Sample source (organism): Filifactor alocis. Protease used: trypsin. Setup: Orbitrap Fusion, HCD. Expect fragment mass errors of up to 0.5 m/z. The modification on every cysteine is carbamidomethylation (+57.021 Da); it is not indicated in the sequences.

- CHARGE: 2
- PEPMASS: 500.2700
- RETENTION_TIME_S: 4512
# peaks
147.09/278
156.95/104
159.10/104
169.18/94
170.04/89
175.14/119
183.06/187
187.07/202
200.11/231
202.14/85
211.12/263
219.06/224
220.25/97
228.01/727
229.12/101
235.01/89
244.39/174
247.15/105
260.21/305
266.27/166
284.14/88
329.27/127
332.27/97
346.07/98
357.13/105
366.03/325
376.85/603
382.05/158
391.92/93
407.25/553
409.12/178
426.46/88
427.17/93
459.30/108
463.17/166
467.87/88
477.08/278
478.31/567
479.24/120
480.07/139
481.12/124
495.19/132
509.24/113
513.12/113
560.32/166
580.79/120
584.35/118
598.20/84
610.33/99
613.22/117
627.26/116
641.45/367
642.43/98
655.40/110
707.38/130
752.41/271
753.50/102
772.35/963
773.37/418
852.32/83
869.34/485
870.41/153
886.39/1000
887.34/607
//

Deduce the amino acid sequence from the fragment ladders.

The precursor ion (m/z 500.2700, charge 2+) has a neutral mass of 998.525 Da.

y series (read from the C-terminus; start 19.018, water plus a proton):
y1 147.09: +128.07 = K/Q
y2 260.21: +113.12 = L/I
y3 407.25: +147.04 = F
y4 478.31: +71.06 = A
y5 641.45: +163.14 = Y
y6 772.35: +130.90 = M
y7 886.39: +114.04 = N
Going from the last y ion to the whole peptide (MH+): 113.14 = L/I

Calculated mass 998.526 Da; matched peptide INMYAFLK. The steps do not tell L from I or K from Q, so the letters chosen there are not shown by the ladders.

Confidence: 99%
What each peak is:
* 147.09 = y1
* 200.11 = a2
* 211.12 = b2-17
* 228.01 = b2
* 260.21 = y2
* 407.25 = y3
* 478.31 = y4
* 479.24 = y4 isotope
* 641.45 = y5
* 642.43 = y5 isotope
* 772.35 = y6
* 773.37 = y6 isotope
* 886.39 = y7
* 887.34 = y7 isotope